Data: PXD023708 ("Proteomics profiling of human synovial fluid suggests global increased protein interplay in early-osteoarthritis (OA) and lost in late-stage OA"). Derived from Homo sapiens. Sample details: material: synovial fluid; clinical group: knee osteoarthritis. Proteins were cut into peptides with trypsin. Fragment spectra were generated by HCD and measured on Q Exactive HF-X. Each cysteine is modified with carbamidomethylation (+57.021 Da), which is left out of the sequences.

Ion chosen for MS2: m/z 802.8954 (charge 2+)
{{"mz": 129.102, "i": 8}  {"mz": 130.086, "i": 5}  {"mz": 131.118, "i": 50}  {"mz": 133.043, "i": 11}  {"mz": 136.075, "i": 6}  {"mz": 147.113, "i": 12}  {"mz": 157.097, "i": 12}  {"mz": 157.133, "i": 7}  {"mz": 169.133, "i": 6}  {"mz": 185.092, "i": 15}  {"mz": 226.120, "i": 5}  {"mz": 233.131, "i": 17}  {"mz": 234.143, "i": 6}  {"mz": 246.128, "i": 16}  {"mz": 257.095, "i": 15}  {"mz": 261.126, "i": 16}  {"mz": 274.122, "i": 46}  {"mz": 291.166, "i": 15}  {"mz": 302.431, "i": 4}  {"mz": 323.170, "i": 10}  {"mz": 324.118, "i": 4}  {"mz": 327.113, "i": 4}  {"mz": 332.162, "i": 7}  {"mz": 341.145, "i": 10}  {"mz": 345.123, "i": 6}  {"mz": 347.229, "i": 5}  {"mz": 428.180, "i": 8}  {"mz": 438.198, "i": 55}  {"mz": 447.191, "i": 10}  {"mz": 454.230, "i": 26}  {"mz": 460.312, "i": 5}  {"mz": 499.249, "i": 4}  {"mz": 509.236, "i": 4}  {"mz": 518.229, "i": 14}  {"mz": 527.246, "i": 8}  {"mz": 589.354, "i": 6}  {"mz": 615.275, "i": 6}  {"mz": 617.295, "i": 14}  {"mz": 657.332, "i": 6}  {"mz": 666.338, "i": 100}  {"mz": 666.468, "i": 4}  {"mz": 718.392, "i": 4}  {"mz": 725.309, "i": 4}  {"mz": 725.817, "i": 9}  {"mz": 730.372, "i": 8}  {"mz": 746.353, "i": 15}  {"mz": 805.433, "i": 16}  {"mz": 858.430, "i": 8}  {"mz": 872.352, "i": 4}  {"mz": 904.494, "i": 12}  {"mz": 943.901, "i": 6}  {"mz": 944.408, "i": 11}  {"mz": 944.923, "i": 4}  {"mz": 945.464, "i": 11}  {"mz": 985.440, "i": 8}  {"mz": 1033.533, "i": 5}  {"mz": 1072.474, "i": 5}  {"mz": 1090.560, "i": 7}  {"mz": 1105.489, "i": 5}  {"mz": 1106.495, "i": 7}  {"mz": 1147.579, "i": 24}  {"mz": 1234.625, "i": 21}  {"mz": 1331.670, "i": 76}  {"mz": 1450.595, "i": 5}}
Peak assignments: 147.113 -> y1 +K; 347.229 -> y3 +SL; 460.312 -> y4 +L; 589.354 -> y5 +E; 718.392 -> y6 +E; 805.433 -> y7 +S; 904.494 -> y8 +V; 1033.533 -> y9 +E; 1090.560 -> y10 +G; 1147.579 -> y11 +G; 1234.625 -> y12 +S; 1331.670 -> y13 +P; 666.338 -> y13++; 746.353 -> y14++ +C; 274.122 -> b2 +LC; 129.102 -> y1-H2O; 130.086 -> y1-NH3; 657.332 -> y13-H2O++; 246.128 -> a2; 157.097 -> int PS-CO; 185.092 -> int PS; 327.113 -> int CPS-H2O; 345.123 -> int CPS; 428.180 -> int PSGGE; 527.246 -> int PSGGEV; 133.043 -> immonium C(cam)
Proposed peptides: {"LCPSGGEVSEELSLK": "99%"}
Chemical formula: C67H113N17O26S
Theoretical neutral mass: 1603.7763 Da
Backbone bonds with an ion: 13 of 14
Species: Homo sapiens
Neutral mass: 1603.776 Da
Termini: one end was not made by the enzyme